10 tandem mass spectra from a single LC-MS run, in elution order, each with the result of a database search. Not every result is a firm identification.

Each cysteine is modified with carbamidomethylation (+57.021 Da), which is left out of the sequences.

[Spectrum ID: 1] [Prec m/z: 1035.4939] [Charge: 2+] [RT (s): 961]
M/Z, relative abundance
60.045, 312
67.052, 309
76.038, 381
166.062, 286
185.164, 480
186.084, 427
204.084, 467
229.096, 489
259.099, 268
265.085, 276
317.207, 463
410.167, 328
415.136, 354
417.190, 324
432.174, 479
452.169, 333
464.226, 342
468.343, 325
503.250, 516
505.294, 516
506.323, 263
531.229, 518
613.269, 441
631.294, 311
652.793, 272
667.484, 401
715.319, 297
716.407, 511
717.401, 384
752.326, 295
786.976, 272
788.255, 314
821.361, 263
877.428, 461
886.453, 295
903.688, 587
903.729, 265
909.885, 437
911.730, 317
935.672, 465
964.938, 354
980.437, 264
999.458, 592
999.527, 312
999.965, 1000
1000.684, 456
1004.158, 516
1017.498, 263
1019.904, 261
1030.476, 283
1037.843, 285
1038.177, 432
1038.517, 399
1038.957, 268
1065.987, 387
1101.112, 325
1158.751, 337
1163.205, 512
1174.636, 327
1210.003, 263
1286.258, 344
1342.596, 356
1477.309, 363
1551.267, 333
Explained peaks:
| m/z | ion |
|---|---|
| 60.045 | immonium S |
| 432.174 | b4 |
| 505.294 | y5 |
Plausible peptides:
1. DTTNVVSCCQSLLSSTVAK (0.60)
Neutral mass: 2068.973 Da

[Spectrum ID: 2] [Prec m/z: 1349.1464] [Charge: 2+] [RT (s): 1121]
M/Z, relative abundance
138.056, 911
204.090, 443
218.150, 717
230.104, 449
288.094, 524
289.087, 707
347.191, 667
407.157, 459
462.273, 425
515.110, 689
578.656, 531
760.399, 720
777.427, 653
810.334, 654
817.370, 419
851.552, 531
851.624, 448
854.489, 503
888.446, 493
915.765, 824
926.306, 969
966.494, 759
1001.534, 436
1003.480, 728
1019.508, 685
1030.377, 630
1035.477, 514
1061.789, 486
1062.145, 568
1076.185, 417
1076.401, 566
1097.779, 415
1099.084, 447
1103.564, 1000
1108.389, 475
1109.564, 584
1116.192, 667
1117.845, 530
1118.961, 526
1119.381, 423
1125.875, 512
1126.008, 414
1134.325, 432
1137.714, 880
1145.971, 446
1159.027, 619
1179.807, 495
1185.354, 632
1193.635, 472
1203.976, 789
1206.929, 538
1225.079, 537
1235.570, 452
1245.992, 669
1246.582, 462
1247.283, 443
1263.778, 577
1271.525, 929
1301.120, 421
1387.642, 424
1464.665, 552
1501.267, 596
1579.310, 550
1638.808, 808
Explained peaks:
| m/z | ion |
|---|---|
| 218.150 | y2 |
| 347.191 | y3 |
| 888.446 | b9 |
| 1001.534 | b10 |
| 1235.570 | y11-H2O |
| 1387.642 | b13 |
Plausible peptides:
1. SPDVGLYGVIPECGQTYQSDLAEAK (0.60)
2. PCPVDGRAPPTARPASWGFAGNMER (0.05)
The evidence is split between these peptides.
Neutral mass: 2696.278 Da

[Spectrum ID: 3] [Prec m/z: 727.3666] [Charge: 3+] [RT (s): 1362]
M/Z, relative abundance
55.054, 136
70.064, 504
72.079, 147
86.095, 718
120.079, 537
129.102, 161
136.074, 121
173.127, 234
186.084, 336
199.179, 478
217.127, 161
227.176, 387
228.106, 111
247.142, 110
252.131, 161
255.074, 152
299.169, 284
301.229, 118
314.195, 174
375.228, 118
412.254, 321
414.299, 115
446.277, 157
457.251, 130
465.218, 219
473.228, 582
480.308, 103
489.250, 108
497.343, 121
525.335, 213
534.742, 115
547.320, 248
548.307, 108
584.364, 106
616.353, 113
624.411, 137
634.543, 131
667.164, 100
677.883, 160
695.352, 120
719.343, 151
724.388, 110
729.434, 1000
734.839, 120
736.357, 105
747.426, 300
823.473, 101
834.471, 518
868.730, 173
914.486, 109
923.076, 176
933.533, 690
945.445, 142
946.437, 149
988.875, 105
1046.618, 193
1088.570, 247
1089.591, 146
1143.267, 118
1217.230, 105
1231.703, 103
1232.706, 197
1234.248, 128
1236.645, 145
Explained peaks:
| m/z | ion |
|---|---|
| 70.064 | immonium P |
| 72.079 | immonium V |
| 86.095 | immonium L/I |
| 120.079 | immonium F |
| 136.074 | immonium Y |
| 199.179 | a2 |
| 227.176 | b2 |
| 457.251 | y4 |
| 473.228 | y8(2+) |
| 719.343 | y6 |
| 945.445 | y8 |
| 1088.570 | b9 |
Plausible peptides:
1. ILFSHLVDYFPEFDGPQR (0.90)
Precursor error: +1.9 ppm
Intensity explained: 30%
Neutral mass: 2179.078 Da

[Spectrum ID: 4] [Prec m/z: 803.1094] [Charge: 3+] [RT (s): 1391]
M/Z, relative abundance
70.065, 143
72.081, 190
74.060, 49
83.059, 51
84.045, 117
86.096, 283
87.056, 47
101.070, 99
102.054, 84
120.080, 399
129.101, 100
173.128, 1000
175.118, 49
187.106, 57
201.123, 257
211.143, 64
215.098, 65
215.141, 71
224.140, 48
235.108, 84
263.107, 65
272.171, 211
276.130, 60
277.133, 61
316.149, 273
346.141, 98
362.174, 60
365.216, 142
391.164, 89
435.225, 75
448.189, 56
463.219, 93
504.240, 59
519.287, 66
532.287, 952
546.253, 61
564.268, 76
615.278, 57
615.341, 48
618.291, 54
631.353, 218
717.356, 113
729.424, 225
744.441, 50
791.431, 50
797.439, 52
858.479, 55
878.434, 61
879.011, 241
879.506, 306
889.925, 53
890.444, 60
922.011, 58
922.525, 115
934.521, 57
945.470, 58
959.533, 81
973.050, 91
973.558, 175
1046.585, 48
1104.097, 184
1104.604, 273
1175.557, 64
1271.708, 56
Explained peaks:
| m/z | ion |
|---|---|
| 70.065 | immonium P |
| 72.081 | immonium V |
| 74.060 | a1 |
| 84.045 | immonium Q-NH3 |
| 86.096 | immonium L/I |
| 101.070 | immonium Q |
| 120.080 | immonium F |
| 173.128 | a2 |
| 175.118 | y1 |
| 201.123 | b2 |
| 211.143 | int PL |
| 316.149 | b3 |
| 365.216 | y7(2+) |
| 435.225 | a4 |
| 463.219 | b4 |
| 519.287 | y5 |
| 546.253 | b5-H2O |
| 564.268 | b5 |
| 615.341 | y6-NH3 |
| 729.424 | y7 |
| 797.439 | precursor-NH3(3+) |
| 858.479 | y8-H2O |
| 879.011 | y16(2+) |
| 879.506 | y16(2+) M+1 |
| 922.525 | y17(2+) |
| 973.050 | y18(2+) |
| 973.558 | y18(2+) M+1 |
| 1046.585 | y10 |
| 1104.097 | y20(2+) |
| 1104.604 | y20(2+) M+1 |
| 1271.708 | y12 |
Plausible peptides:
1. TVDFTSPLFKPQIGFPLGSSLR (0.90)
Precursor error: +4.8 ppm
Intensity explained: 61%
Neutral mass: 2406.306 Da

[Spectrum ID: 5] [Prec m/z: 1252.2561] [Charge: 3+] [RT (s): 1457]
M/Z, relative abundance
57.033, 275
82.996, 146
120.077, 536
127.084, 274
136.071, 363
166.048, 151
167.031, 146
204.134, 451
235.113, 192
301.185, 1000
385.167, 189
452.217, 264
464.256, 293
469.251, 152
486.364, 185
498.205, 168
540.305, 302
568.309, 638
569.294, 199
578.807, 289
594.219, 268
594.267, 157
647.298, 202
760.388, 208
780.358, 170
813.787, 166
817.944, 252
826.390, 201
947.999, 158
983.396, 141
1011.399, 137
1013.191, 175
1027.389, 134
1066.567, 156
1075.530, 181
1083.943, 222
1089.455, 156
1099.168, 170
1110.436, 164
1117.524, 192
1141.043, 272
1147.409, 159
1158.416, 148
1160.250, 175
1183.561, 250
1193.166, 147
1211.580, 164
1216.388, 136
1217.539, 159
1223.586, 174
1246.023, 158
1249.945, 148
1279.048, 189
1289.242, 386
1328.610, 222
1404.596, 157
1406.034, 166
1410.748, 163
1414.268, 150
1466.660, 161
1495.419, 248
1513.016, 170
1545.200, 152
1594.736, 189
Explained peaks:
| m/z | ion |
|---|---|
| 204.134 | y2 |
| 301.185 | y3 |
| 452.217 | b5-NH3 |
| 464.256 | y4 |
| 568.309 | b6 |
| 647.298 | y6-NH3 |
Plausible peptides:
1. NPSGLVPVLENSQGQLIYESAITCEYLDEAYPGK (0.60)
Neutral mass: 3753.746 Da

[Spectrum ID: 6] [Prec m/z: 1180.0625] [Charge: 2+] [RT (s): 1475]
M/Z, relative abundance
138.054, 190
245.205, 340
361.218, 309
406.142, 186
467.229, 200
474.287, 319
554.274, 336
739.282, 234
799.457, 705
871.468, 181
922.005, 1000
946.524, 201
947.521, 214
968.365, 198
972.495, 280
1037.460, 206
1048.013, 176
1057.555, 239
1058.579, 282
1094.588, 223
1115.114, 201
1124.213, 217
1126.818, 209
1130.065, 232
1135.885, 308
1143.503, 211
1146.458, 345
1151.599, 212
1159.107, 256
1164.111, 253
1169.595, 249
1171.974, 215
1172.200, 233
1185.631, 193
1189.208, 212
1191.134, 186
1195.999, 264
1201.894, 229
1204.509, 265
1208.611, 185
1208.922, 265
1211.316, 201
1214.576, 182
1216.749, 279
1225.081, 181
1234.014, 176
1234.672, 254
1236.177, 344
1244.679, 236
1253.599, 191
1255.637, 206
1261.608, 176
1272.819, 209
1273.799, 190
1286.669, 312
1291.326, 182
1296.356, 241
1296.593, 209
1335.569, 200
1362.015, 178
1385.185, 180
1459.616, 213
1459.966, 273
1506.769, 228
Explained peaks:
| m/z | ion |
|---|---|
| 406.142 | b3-H2O |
| 474.287 | y4 |
| 739.282 | b6 |
| 799.457 | y7 |
| 946.524 | y8 |
| 947.521 | y8 M+1 |
| 968.365 | b8 |
| 1057.555 | y9-NH3 |
| 1244.679 | y11 |
Plausible peptides:
1. EM[Oxidation]FTDVDNFGIQFPLDLDVK (0.90)
Precursor error: +0.6 ppm
Intensity explained: 16%
Neutral mass: 2358.110 Da

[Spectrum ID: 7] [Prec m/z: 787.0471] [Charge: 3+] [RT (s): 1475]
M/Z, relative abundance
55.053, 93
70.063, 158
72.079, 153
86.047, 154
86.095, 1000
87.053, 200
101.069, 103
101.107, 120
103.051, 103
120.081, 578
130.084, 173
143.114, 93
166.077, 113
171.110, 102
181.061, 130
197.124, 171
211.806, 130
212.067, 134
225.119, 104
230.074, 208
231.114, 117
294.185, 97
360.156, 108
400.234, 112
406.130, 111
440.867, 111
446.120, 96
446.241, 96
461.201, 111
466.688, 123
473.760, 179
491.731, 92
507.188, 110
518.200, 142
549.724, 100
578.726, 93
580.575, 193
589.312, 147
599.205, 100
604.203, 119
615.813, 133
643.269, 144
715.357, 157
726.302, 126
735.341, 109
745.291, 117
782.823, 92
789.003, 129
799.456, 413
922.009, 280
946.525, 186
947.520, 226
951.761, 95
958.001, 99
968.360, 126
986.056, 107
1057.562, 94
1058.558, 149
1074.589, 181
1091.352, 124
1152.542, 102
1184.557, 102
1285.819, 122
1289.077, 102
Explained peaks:
| m/z | ion |
|---|---|
| 70.063 | immonium P |
| 72.079 | immonium V |
| 86.095 | immonium L/I |
| 101.069 | immonium Q |
| 101.107 | immonium K |
| 120.081 | immonium F |
| 130.084 | y1-NH3 |
| 360.156 | b3-CH4SO |
| 400.234 | y7(2+) |
| 446.241 | int FGIQ |
| 461.201 | b4-CH4SO |
| 473.760 | y8(2+) |
| 507.188 | b4-H2O |
| 589.312 | y5 |
| 799.456 | y7 |
| 946.525 | y8 |
| 968.360 | b8 |
| 1057.562 | y9-NH3 |
| 1074.589 | y9 |
Plausible peptides:
1. EM[Oxidation]FTDVDNFGIQFPLDLDVK (0.90)
Precursor error: +4.4 ppm
Intensity explained: 42%
Neutral mass: 2358.119 Da

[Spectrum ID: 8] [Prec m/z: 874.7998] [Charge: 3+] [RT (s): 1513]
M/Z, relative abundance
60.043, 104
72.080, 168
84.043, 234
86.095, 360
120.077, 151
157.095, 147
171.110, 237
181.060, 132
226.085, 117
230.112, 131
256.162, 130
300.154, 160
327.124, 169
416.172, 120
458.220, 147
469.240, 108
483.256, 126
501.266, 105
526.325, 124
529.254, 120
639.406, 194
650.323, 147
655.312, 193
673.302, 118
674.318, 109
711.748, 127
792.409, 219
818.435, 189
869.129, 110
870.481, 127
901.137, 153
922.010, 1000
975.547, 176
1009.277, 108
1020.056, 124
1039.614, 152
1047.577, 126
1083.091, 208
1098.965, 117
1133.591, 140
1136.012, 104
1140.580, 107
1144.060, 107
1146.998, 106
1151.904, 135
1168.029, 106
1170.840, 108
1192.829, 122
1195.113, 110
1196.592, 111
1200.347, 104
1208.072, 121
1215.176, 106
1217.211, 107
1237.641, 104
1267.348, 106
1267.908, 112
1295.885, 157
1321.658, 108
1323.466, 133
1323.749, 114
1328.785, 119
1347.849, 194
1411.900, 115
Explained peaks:
| m/z | ion |
|---|---|
| 60.043 | immonium S |
| 72.080 | immonium V |
| 84.043 | immonium E-H2O |
| 86.095 | immonium L/I |
| 171.110 | b2 |
| 230.112 | int SAA |
| 300.154 | b3 |
| 458.220 | b5 |
| 501.266 | a6 |
| 529.254 | b6 |
| 655.312 | b8-H2O |
| 673.302 | b8 |
| 869.129 | precursor-NH3(3+) |
| 975.547 | y18(2+) |
| 1039.614 | y9 |
| 1047.577 | y20(2+) |
| 1083.091 | y21(2+) |
| 1323.749 | y12 |
Plausible peptides:
1. IGESAAGSPVSTELGQVLIEISSIHK (0.90)
Precursor error: -5.2 ppm
Intensity explained: 30%
Neutral mass: 2621.378 Da

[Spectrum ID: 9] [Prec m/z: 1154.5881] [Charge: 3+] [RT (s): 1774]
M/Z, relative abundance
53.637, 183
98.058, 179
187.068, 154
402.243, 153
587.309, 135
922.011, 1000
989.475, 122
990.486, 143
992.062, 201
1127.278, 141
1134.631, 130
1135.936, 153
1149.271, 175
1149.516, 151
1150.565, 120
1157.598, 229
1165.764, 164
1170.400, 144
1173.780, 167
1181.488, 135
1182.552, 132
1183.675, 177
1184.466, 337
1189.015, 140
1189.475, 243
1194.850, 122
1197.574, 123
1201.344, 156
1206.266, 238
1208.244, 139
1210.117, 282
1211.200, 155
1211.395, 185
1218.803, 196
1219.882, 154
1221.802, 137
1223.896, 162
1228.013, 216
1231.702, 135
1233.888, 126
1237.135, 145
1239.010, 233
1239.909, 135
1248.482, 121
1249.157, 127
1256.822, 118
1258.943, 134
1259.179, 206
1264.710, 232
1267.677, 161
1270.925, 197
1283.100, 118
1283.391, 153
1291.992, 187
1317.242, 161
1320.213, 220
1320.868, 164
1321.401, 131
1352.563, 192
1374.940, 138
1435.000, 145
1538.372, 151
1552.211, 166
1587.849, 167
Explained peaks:
| m/z | ion |
|---|---|
| 402.243 | y3 |
| 989.475 | y17(2+) |
| 1182.552 | y21(2+) |
Plausible peptides:
1. FLVLVNDLLASGEIPDLYSDDEVENIVSNLR (0.60)
Neutral mass: 3460.742 Da

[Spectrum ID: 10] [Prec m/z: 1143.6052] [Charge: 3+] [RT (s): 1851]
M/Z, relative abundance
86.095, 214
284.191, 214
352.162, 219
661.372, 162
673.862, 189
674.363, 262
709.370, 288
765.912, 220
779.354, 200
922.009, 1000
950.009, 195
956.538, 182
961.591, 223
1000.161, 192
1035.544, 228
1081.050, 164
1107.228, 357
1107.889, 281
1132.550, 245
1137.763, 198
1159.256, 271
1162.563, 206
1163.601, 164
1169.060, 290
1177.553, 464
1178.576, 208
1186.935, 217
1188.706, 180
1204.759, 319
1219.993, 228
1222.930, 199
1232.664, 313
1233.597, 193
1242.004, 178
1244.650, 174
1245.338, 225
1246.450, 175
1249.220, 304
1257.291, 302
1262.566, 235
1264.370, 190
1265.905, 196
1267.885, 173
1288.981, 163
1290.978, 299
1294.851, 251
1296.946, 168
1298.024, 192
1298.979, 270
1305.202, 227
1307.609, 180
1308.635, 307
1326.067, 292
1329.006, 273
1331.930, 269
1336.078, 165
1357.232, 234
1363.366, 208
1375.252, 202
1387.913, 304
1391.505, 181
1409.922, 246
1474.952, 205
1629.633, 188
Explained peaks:
| m/z | ion |
|---|---|
| 86.095 | immonium L/I |
| 673.862 | b13(2+) |
| 674.363 | b13(2+) M+1 |
| 950.009 | y17(2+) |
| 1132.550 | y9 |
| 1233.597 | y10 |
| 1357.232 | y26-H2O(2+) |
Plausible peptides:
1. RDELLAQHAAGALALPALVATLTQVIEETEER (0.60)
Neutral mass: 3427.794 Da

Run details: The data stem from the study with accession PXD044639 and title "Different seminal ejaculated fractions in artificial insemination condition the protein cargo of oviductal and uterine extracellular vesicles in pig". Biological source: Sus scrofa domesticus. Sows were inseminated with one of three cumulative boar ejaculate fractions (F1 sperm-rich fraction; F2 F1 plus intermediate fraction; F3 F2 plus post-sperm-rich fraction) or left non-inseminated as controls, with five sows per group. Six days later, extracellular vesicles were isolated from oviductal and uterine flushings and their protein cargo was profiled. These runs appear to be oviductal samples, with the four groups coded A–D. The sample: strain: Large White x Landrace crossbred sows; time: day 6 after onset of estrus or insemination; method: Agilent 6550 Q-TOF, reversed-phase C18, positive ESI, auto MS/MS. Digestion was done with trypsin. MS/MS fragmentation: CID.